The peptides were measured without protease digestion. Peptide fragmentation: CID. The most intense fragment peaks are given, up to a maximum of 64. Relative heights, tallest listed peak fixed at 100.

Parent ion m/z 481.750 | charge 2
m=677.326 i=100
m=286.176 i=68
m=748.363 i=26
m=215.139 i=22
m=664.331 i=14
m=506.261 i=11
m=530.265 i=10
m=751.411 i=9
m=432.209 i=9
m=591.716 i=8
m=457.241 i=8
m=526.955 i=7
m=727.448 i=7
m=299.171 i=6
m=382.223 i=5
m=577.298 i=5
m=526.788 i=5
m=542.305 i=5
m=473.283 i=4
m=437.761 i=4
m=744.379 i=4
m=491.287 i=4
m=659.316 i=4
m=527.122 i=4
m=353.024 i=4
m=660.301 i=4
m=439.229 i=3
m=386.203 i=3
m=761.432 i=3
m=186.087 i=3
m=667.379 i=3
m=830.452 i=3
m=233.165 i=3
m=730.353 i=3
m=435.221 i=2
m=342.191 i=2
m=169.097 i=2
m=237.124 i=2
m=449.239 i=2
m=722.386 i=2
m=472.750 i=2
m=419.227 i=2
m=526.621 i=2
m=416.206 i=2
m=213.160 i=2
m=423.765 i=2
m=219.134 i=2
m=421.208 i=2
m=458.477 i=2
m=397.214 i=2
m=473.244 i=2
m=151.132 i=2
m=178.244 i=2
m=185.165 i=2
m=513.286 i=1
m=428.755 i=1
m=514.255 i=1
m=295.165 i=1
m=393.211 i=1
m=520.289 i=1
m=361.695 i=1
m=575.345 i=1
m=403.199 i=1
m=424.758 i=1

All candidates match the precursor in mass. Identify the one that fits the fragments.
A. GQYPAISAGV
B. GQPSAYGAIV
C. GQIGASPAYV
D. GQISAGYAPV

D; GQISAGYAPV.

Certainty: 0.99
Peak annotations: 169.097 internal AP, 186.087 b2, 215.139 y2, 286.176 y3, 299.171 b3, 386.203 b4, 439.229 b5-H2O, 449.239 y4, 457.241 b5, 472.750 precursor-H2O++, 506.261 y5, 577.298 y6, 659.316 b7-H2O, 660.301 b7-NH3, 664.331 y7, 677.326 b7, 730.353 b8-H2O, 748.363 b8